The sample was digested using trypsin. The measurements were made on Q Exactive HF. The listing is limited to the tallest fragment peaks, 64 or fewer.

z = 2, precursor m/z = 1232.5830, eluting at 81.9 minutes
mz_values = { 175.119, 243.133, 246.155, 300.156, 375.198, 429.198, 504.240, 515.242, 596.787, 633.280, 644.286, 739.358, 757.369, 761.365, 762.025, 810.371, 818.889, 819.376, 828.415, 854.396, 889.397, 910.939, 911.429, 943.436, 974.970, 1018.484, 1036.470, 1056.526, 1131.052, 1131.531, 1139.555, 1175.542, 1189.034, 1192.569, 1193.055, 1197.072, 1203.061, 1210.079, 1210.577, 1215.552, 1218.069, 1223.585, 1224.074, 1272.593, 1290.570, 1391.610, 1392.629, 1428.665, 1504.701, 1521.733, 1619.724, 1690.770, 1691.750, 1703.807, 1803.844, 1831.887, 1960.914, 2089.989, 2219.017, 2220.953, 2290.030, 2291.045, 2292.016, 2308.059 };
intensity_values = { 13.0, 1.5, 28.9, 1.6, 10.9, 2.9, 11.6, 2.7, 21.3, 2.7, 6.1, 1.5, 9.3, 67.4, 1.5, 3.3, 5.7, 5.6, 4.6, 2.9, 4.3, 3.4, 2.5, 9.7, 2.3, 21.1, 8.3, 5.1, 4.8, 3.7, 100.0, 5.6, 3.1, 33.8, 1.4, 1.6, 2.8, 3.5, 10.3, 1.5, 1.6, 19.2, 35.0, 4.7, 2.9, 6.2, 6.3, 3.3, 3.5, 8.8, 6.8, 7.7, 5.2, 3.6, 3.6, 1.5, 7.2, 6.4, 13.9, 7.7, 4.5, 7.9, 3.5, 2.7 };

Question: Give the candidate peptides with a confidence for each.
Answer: ADLESQLADITDRFQQEEEAR
Confidence: confident
Other contenders: n/a

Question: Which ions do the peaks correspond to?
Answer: 175.119 = y(1)+; 243.133 = int LE; 246.155 = y(2)+; 300.156 = b(3)+; 375.198 = y(3)+; 429.198 = b(4)+; 504.240 = y(4)+; 633.280 = y(5)+; 644.286 = b(6)+; 739.358 = b(7)-H2O+; 757.369 = b(7)+; 761.365 = y(12)++; 810.371 = y(13)-NH3++; 818.889 = y(13)++; 828.415 = b(8)+; 854.396 = y(14)++; 889.397 = y(7)+; 910.939 = y(15)++; 943.436 = b(9)+; 974.970 = y(16)++; 1018.484 = y(17)++; 1036.470 = y(8)+; 1056.526 = b(10)+; 1131.052 = y(19)-NH3++; 1139.555 = y(19)++; 1175.542 = y(9)-NH3+; 1192.569 = y(9)+; 1197.072 = y(20)++; 1223.585 = precursor-H2O++; 1224.074 = precursor-NH3++; 1272.593 = b(12)+; 1290.570 = y(10)-NH3+; 1391.610 = y(11)-NH3+; 1504.701 = y(12)-NH3+; 1521.733 = y(12)+; 1619.724 = y(13)-NH3+; 1690.770 = y(14)-NH3+; 1703.807 = b(15)+; 1803.844 = y(15)-NH3+; 1831.887 = b(16)+; 1960.914 = b(17)+; 2089.989 = b(18)+; 2219.017 = b(19)+; 2290.030 = b(20)+; 2291.045 = b(20)+ isotope

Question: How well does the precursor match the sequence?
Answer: From the calculated m/z, 1232.5830, an error of 0.0 ppm follows.

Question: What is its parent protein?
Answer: Myosin heavy chain, muscle (A0A7M7PYU5), residues 972 to 992 (other genes whose proteins hold it: 29).

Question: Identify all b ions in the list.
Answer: b3, b4, b6, b7, b8, b9, b10, b12, b15, b16, b17, b18, b19 and b20.